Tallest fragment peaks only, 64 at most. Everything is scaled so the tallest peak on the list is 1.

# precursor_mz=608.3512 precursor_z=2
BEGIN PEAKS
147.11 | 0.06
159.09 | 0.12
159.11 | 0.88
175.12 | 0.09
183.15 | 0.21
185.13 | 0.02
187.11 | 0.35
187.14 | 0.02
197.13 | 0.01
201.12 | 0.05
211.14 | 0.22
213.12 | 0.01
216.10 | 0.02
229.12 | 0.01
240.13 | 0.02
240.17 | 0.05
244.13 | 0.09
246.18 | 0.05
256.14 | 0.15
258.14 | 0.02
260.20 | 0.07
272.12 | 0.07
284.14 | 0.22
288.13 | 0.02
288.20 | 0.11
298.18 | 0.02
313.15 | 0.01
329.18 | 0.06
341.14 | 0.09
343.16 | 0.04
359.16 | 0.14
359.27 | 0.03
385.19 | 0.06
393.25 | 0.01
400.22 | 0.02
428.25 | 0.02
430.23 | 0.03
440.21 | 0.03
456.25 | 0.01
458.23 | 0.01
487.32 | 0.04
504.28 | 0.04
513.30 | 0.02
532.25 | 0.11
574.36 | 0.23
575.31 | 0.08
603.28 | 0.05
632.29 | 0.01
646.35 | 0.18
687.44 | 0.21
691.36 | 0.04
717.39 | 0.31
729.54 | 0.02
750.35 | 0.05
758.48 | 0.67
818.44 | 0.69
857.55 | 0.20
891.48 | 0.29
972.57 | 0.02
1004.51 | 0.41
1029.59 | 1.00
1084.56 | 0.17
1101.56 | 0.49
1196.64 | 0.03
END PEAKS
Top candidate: SVGDVALSQIVK
P(correct): 99%
Alternatives: n/a
Mods: none | Calculated monoisotopic mass: 1214.6871 Da | Share of listed intensity explained: 50% | Species: Mus musculus | Neutral mass: 1214.688 Da
Annotated peaks:
BEGIN PEAKS
147.11 | 0.06 (y1)
159.09 | 0.12 (unknown)
159.11 | 0.88 (a2)
175.12 | 0.09 (unknown)
183.15 | 0.21 (unknown)
185.13 | 0.02 (int(AL))
187.11 | 0.35 (b2)
187.14 | 0.02 (unknown)
197.13 | 0.01 (unknown)
201.12 | 0.05 (int(LS))
211.14 | 0.22 (unknown)
213.12 | 0.01 (unknown)
216.10 | 0.02 (int(SQ))
229.12 | 0.01 (unknown)
240.13 | 0.02 (unknown)
240.17 | 0.05 (unknown)
244.13 | 0.09 (b3)
246.18 | 0.05 (y2)
256.14 | 0.15 (unknown)
258.14 | 0.02 (unknown)
260.20 | 0.07 (unknown)
272.12 | 0.07 (int(VGD))
284.14 | 0.22 (unknown)
288.13 | 0.02 (unknown)
288.20 | 0.11 (unknown)
298.18 | 0.02 (unknown)
313.15 | 0.01 (unknown)
329.18 | 0.06 (int(LSQ))
341.14 | 0.09 (b4-H2O)
343.16 | 0.04 (int(GDVA))
359.16 | 0.14 (b4)
359.27 | 0.03 (y3)
385.19 | 0.06 (unknown)
393.25 | 0.01 (unknown)
400.22 | 0.02 (int(ALSQ))
428.25 | 0.02 (int(SQIV))
430.23 | 0.03 (a5)
440.21 | 0.03 (b5-H2O)
456.25 | 0.01 (unknown)
458.23 | 0.01 (b5)
487.32 | 0.04 (y4)
504.28 | 0.04 (unknown)
513.30 | 0.02 (unknown)
532.25 | 0.11 (unknown)
574.36 | 0.23 (y5)
575.31 | 0.08 (unknown)
603.28 | 0.05 (unknown)
632.29 | 0.01 (unknown)
646.35 | 0.18 (unknown)
687.44 | 0.21 (y6)
691.36 | 0.04 (unknown)
717.39 | 0.31 (unknown)
729.54 | 0.02 (unknown)
750.35 | 0.05 (unknown)
758.48 | 0.67 (y7)
818.44 | 0.69 (unknown)
857.55 | 0.20 (y8)
891.48 | 0.29 (unknown)
972.57 | 0.02 (y9)
1004.51 | 0.41 (unknown)
1029.59 | 1.00 (y10)
1084.56 | 0.17 (unknown)
1101.56 | 0.49 (unknown)
1196.64 | 0.03 (unknown)
END PEAKS

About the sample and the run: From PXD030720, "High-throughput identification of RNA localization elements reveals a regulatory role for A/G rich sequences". The sample was prepared from Mus musculus. Sample conditions: material: RNA pull-down eluate from differentiated neuronal cell lysate; extract: desthiobiotinylated RNA affinity purification. Enzyme: trypsin. The data come from Q Exactive HF. Where isotope peaks gave a fragment's charge, it was converted to its singly charged m/z.